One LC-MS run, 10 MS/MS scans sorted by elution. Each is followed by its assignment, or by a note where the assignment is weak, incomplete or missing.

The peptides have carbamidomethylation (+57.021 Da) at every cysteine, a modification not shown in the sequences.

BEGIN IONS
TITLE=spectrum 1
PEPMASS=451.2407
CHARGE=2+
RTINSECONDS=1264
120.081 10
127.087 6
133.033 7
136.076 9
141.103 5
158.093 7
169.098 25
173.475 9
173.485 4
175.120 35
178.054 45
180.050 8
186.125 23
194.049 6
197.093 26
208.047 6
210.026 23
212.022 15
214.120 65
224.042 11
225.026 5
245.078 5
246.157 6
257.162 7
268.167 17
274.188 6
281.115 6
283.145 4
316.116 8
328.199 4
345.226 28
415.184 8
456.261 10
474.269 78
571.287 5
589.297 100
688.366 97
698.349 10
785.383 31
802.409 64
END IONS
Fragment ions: {"175.12": "y1 +R", "274.19": "y2 +V", "345.23": "y3 +A", "474.27": "y4 +E", "589.30": "y5 +D", "688.37": "y6 +V", "802.41": "y7 +N", "214.12": "b2 +VN", "158.09": "y1-NH3", "257.16": "y2-NH3", "328.20": "y3-NH3", "456.26": "y4-H2O", "571.29": "y5-H2O", "785.38": "y7-NH3", "197.09": "b2-NH3", "186.13": "a2", "245.08": "int(DE)", "316.12": "int(DEA)", "415.18": "int(VDEA)"}
Leading candidate: VNVDEAVR, firm
Modifications: none; Bond coverage: 7 of 7; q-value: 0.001

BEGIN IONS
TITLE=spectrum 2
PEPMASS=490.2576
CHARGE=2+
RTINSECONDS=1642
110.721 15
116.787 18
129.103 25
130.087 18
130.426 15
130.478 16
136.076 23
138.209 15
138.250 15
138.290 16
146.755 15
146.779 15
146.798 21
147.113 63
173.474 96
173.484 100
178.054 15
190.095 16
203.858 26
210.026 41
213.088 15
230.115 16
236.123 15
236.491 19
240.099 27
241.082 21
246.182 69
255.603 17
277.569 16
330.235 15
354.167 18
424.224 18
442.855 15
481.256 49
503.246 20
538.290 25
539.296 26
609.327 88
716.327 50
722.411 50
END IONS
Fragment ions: {"147.11": "y1 +K", "246.18": "y2 +V", "538.29": "y4 +YE", "609.33": "y5 +A", "722.41": "y6 +I", "129.10": "y1-H2O", "130.09": "y1-NH3", "240.10": "b2-H2O", "241.08": "b2-NH3", "354.17": "b3-NH3", "424.22": "b4-H2O", "716.33": "b6-H2O", "230.12": "a2", "481.26": "precursor-H2O²⁺", "136.08": "Imm-Y"}
Leading candidate: QEIAYEVK, good
Modifications: none; Bond coverage: 5 of 7; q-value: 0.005

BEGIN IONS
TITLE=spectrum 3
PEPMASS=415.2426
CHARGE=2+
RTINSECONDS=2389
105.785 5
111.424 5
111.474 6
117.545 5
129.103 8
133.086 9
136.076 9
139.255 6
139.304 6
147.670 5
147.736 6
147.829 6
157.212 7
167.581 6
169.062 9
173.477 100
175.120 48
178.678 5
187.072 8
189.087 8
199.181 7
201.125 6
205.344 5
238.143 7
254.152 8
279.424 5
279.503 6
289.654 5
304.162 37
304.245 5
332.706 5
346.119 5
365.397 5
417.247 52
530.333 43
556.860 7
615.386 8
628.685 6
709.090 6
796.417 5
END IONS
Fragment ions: {"175.12": "y1 +R", "304.16": "y2 +E", "417.25": "y3 +L", "530.33": "y4 +L", "187.07": "b2 +EG", "169.06": "b2-H2O"}
Leading candidate: EGILLER, good
Modifications: none; Bond coverage: 5 of 6; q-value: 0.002

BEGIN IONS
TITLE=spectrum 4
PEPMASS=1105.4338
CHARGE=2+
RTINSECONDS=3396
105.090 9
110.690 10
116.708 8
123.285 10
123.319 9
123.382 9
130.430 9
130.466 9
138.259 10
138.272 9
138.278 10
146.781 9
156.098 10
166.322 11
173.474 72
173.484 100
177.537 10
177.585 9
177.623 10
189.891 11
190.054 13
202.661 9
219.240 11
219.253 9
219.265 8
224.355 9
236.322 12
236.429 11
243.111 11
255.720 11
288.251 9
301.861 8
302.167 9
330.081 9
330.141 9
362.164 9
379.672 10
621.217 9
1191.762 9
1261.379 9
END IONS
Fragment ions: no ion series assigned
Leading candidate: unidentified

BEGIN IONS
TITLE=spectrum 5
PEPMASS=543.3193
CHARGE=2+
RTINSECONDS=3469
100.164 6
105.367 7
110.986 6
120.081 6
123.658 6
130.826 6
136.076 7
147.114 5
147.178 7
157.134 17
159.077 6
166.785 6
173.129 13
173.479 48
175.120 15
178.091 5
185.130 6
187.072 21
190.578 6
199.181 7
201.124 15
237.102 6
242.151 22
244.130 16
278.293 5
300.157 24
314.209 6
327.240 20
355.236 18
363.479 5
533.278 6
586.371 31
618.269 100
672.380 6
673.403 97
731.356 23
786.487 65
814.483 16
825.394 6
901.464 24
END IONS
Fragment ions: {"175.12": "y1 +R", "586.37": "y5", "673.40": "y6 +S", "786.49": "y7 +I", "187.07": "b2 +GE", "300.16": "b3 +I", "159.08": "a2", "314.21": "int(IIS)"}
Leading candidate: GEIISGIIQR, good
Modifications: none; Bond coverage: 5 of 9; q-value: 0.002
Another precursor seems to contribute: ALGIIPGECR, charge 2, m/z 543.29; its peaks: b2 185.13, b3 242.15, b4 355.24, y5 618.27, y6 731.36, y8 901.46

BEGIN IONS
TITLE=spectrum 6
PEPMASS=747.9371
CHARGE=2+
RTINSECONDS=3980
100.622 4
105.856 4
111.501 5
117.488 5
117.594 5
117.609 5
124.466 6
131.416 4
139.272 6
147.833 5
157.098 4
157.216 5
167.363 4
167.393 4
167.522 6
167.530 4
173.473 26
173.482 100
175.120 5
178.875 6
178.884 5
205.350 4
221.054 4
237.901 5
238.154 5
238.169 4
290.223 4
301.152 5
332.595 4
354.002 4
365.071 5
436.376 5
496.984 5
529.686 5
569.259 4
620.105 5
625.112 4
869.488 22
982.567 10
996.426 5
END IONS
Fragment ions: {"175.12": "y1 +R", "869.49": "y8", "982.57": "y9 +L", "301.15": "b3 +TAQ"}
Leading candidate: TAQLVLPANELVAR, fair

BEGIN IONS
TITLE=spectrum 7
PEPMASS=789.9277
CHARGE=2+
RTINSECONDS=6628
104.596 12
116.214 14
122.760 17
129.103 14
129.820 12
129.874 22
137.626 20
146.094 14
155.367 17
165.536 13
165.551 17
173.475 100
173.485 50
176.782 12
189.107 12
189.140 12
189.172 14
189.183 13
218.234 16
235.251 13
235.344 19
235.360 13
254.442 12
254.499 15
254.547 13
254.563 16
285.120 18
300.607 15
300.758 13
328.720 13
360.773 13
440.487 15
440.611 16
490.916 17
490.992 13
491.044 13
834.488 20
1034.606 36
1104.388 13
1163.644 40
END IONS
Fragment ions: {"834.49": "y7", "1034.61": "y9 +TV", "1163.64": "y10 +E", "285.12": "b4-H2O"}
Leading candidate: SGGTIETVAQYLLAR, tentative

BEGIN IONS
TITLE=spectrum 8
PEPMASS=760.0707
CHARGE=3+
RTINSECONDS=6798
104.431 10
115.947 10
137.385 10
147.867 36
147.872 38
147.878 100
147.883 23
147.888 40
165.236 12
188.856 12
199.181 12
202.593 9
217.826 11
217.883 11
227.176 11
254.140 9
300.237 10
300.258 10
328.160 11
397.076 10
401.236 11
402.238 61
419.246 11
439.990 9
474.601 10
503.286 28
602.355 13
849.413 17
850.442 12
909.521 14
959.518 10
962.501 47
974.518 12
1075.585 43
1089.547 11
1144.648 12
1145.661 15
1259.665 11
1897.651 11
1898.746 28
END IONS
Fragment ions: {"402.24": "y4", "503.29": "y5 +T", "602.36": "y6 +V", "974.52": "y10", "1089.55": "y11 +D", "227.18": "b2 +LL", "849.41": "b8", "962.50": "b9 +I", "1075.59": "b10 +L", "199.18": "a2"}
Leading candidate: LLDPTHGDILLDGDSLVTPGTK with an M+1 precursor, good
Modifications: none; Bond coverage: 9 of 21

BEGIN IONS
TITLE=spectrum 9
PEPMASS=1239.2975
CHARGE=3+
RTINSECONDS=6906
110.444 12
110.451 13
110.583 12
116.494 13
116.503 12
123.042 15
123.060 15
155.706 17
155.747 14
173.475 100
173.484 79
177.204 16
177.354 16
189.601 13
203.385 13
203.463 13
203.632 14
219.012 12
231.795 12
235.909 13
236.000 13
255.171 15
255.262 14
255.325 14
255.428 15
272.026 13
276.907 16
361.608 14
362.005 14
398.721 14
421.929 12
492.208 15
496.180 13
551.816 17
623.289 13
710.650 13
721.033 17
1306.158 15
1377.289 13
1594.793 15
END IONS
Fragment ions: no ion series assigned
Leading candidate: no peptide assigned

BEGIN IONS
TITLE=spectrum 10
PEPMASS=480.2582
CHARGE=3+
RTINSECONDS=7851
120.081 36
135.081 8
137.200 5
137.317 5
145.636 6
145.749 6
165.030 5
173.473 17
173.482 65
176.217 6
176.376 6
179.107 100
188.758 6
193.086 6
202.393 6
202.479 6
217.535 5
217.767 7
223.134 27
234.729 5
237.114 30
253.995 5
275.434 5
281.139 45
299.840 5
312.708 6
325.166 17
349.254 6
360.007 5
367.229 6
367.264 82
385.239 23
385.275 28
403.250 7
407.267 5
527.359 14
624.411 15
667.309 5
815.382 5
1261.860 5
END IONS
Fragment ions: no ion series assigned
Leading candidate: no peptide assigned

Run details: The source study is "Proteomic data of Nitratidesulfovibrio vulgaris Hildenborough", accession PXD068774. Material from Nitratidesulfovibrio vulgaris str. Hildenborough was analysed. Conditions of this sample: strain: Hildenborough DSM 644; material: whole cell pellet; treatment: no sulfamethoxazole; dose: 0 µM; medium: hydrogen, acetate, sulfate; time: day 31, late stationary phase; extract: tryptic digest of crude extract. Cleaved with trypsin. Instrument = Orbitrap Fusion; fragmentation = HCD.